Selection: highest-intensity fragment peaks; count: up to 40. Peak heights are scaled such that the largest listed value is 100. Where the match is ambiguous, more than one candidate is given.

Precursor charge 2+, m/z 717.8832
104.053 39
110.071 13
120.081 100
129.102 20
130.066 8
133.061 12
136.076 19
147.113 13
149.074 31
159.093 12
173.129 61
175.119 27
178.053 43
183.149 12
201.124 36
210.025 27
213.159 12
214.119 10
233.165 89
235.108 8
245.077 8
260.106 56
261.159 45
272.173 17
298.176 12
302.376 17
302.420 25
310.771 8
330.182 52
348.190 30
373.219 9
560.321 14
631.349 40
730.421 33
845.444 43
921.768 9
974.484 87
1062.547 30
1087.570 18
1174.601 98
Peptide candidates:
1) LFSIEDVANTGLR (prob. 99%)
Elemental formula: C63H103N17O21 | Calculated monoisotopic mass: 1433.7514 Da | Precursor error: +0.3 ppm | Intensity explained: 62% | Neutral mass: 1433.752 Da
Fragment annotation: 175.12 (y1) | 631.35 (y6) | 730.42 (y7) | 845.44 (y8) | 974.48 (y9) | 1087.57 (y10) | 1174.60 (y11) | 261.16 (b2) | 348.19 (b3) | 330.18 (b3-H2O) | 233.17 (a2) | 173.13 (int SI-CO) | 201.12 (int SI) | 235.11 (int FS) | 245.08 (int ED) | 120.08 (imm F)

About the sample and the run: Digestion was done with trypsin. Data acquired on Orbitrap Fusion. Processing: isotope clusters collapsed and converted to charge 1; other peaks left as measured.